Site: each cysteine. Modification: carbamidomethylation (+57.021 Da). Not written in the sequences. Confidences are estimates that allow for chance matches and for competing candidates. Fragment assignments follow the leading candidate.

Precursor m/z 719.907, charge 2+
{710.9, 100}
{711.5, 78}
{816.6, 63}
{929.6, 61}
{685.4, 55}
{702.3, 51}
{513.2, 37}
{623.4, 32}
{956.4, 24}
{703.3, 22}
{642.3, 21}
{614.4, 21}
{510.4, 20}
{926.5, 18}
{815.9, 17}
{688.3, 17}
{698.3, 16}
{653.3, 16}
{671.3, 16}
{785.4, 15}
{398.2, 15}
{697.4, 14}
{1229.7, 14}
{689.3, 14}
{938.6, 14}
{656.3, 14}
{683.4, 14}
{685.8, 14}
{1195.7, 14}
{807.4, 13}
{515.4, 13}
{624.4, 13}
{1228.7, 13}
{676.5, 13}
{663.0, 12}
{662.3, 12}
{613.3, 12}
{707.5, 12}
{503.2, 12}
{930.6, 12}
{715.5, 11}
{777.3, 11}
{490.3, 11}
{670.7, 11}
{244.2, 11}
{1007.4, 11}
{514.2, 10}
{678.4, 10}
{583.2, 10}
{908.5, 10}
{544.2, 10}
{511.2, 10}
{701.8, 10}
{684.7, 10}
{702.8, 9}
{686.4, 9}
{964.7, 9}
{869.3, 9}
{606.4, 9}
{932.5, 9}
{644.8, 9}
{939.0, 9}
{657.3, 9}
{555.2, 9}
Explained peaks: 244.2 (y2 +PK) | 513.2 (y5 +PAT) | 614.4 (y6 +T) | 715.5 (y7 +T) | 816.6 (y8 +T) | 929.6 (y9 +L) | 1228.7 (y12 +EGL) | 510.4 (b5) | 623.4 (b6 +L) | 926.5 (b9 +TTT) | 1195.7 (b12 +PAT) | 697.4 (y7-H2O) | 807.4 (b8-H2O) | 908.5 (b9-H2O) | 710.9 (prec-H2O 2+) | 514.2 (y5 isotope) | 624.4 (b6 isotope) | 930.6 (y9 isotope)
Interpretation: PIEGLLTTTPATPK
Match probability: 99%
Modified residues: none
Elemental formula: C65H111N15O21
Backbone bonds with an ion: 7 of 13
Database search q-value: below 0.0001
Order not fixed by the main ion series: P1-I2, E3-L5, P10-T12, P13-K14

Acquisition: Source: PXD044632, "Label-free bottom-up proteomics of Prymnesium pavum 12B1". The sample was obtained from Prymnesium parvum. Recorded for this sample: strain: 12B1; material: lyophilized cell pellet; extract: tryptic peptides (urea/SDS lysate). Digest: trypsin. Peptides were fragmented with CID and the spectra were recorded on Orbitrap Fusion. Fragment m/z values are accurate only to about 0.5.